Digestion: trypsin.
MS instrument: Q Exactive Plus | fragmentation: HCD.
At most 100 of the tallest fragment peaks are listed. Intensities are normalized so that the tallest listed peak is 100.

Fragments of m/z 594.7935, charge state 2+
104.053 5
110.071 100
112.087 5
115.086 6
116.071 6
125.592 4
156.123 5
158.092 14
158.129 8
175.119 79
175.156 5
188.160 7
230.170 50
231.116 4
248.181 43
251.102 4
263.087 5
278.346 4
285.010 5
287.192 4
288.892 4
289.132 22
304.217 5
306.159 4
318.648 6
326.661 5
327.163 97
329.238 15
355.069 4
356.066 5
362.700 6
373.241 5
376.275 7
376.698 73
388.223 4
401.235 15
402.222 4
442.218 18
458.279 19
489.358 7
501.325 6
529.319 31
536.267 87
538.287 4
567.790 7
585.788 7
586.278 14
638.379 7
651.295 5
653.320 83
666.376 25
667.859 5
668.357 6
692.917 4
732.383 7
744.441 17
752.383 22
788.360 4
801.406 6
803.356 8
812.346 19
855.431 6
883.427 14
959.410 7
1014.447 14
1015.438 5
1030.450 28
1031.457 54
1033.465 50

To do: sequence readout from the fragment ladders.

Charge 2+ and m/z 594.7935 put the neutral mass of the precursor at 1187.572 Da.

y ions: C-terminus first, starting mass water plus a proton (19.018):
y1 175.119: +156.101 = R
y2 306.159: +131.040 = M
y4 536.267: +230.108 = a gap that could be E + T, or M + V
y5 651.295: +115.028 = D
From: last y ion; to: whole peptide (MH+); difference: 537.28 = a stretch that the mass alone does not identify

In the b series, reading runs from the N-terminus and begins at a proton (1.007):
b1 287.192: +286.185 = G with the terminal +229.16
b2 401.235: +114.043 = N
b3 538.287: +137.052 = H
b4 653.320: +115.033 = D
b5 752.383: +99.063 = V
b6 883.427: +131.044 = M
Final b -> MH+ less water: 287.14 = a gap that could be M + R, or T + W

Assigned peptide (tmt)-GNHDVMMR, theoretical mass 1187.574 Da.

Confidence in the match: 0.99
Peak labels: 175.119 = y1, 306.159 = y2, 536.267 = y4, 651.295 = y5, 287.192 = b1, 401.235 = b2, 538.287 = b3, 653.320 = b4, 327.163 = b4(2+), 752.383 = b5, 376.698 = b5(2+), 883.427 = b6, 442.218 = b6(2+), 158.092 = y1-NH3, 289.132 = y2-NH3, 318.648 = b4-NH3(2+), 373.241 = a2, 855.431 = a6, 585.788 = p-H2O(2+), 586.278 = p-NH3(2+), 231.116 = int. VM, 263.087 = int. MM, 104.053 = imm. M, 110.071 = imm. H, 112.087 = imm. R-NH3, 230.170 = intact tag